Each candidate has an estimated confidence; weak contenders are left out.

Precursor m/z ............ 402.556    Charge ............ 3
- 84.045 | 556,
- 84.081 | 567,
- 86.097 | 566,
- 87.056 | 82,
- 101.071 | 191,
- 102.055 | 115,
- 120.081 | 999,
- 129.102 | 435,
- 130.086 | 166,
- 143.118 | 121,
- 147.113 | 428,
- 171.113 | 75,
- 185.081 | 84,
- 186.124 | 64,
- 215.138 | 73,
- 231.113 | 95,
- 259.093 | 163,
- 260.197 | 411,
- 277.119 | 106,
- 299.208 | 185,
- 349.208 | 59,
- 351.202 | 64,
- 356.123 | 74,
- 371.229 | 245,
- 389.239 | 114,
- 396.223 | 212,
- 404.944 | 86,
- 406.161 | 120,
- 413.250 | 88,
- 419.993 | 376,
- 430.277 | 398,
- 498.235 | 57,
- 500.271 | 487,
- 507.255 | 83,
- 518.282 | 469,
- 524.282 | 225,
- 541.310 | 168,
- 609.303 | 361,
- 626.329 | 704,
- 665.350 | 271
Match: KGLNQFEELK
Estimated probability: 99%
Lower-ranked matches: none found
Modifications: none | Monoisotopic mass: 1204.6452 Da | Explained intensity: 75% | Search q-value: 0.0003 | Source protein: DUF350 domain-containing protein (NCAV_1138, A0A2K5ARN4) | Protein's organism: Candidatus Nitrosocaldus | Residues the ladder does not order: K1-G2
Assignments: 84.045: imm E-H2O, 84.081: imm K-NH3, 86.097: imm L/I, 87.056: imm N, 101.071: imm Q, 102.055: imm E, 120.081: imm F, 129.102: y1-H2O, 130.086: y1-NH3, 143.118: internal-GL-CO, 147.113: y1, 171.113: internal-GL, 186.124: b2, 259.093: internal-EE, 260.197: y2, 277.119: internal-FE, 299.208: b3, 371.229: y3-H2O, 389.239: y3, 396.223: b4-NH3, 406.161: internal-FEE, 413.250: b4, 500.271: y4-H2O, 518.282: y4, 524.282: b5-NH3, 541.310: b5, 665.350: y5

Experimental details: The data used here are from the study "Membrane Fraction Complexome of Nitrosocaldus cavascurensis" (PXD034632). The sample was taken from Candidatus Nitrosocaldus cavascurensis. Recorded for this sample: material: cell membrane fraction; medium: freshwater medium with 1 mM ammonium chloride and 1 mM pyruvate; setting: bioreactor batch culture at 68 °C, pH 7.0; extract: n-dodecyl-beta-D-maltoside solubilized membrane proteins, blue-native PAGE gel bands. The digest was prepared with trypsin. The experiment used Q Exactive HF as its mass spectrometer. Where isotope peaks gave a fragment's charge, it was converted to its singly charged m/z.